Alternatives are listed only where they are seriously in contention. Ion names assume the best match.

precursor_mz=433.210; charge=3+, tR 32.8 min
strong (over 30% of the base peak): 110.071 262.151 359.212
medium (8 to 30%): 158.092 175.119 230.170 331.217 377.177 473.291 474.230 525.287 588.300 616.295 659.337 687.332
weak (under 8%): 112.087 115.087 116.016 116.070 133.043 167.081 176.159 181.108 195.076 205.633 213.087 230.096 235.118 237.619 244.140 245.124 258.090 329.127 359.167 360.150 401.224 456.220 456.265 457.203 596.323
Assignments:
ion	m/z
y1 +R	175.12
y2 +S	262.15
y3 +N(deam)	377.18
y4 +P	474.23
y4^2	237.62
b1 +(tmt)-E	359.21
b2 +P	456.27
b3 +C(cam)	616.30
b4 +A	687.33
y1-NH3	158.09
y2-H2O	244.14
y2-NH3	245.12
y3-H2O	359.17
y3-NH3	360.15
y4-H2O	456.22
y4-NH3	457.20
a1	331.22
a3	588.30
a4	659.34
internal PN(deam)	213.09
internal PC(cam)-CO	230.10
internal HP	235.12
internal PC(cam)	258.09
internal PC(cam)A	329.13
H immonium	110.07
R-NH3 immonium	112.09
C(cam) immonium	133.04
whole tag	230.17
Top hit: (tmt)-EPC(cam)AHPN(deam)SR, probability 99%
Formula: C50[13C]4H85N16[15N]O18S
Matched intensity: 88%
Backbone bonds with an ion: 8 of 8
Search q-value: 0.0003
Measured neutral mass: 1296.608 Da

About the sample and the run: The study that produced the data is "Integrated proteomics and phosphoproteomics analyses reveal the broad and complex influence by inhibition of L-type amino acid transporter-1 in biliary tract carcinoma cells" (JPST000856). The sample was prepared from Homo sapiens. Four biliary tract cancer cell lines were treated with the LAT1-specific inhibitor JPH203 to examine changes in protein expression and phosphorylation signalling. Treated and control samples of each cell line were labelled with tandem mass tags and analysed as whole proteome and as IMAC-enriched phosphoproteome, each labelled set split into several fractions. Conditions of this sample: strain: KKU-213; material: biliary tract cancer cells; extract: whole proteome. Proteolysis was carried out with trypsin. MS/MS acquired on Q Exactive.